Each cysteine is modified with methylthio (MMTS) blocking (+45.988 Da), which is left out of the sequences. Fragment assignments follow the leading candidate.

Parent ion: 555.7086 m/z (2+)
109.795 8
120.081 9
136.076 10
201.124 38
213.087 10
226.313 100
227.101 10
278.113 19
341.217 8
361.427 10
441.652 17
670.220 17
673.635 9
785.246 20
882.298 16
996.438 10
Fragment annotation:
- a2+, 201.124
- y8++, 441.652
- y6+, 670.220
- y7+, 785.246
- y8+, 882.298
Proposed sequence: DIPDCPCGAK
Match confidence: 90%
Alternative assignments: none
Molecular formula: C43H71N11O15S4; Mass error: +1.1 ppm; Matched intensity: 35%; Observed mass: 1109.403 Da

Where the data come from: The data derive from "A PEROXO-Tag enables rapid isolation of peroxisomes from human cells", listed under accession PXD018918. The sample was taken from Homo sapiens. Sample details: strain: HEK293T; material: whole-cell lysate; extract: none (whole-cell digest); pool: Control-PEROXO and HA-PEROXO cells combined, high pH fractionated. Protease: trypsin. Spectra were acquired on Q Exactive HF-X.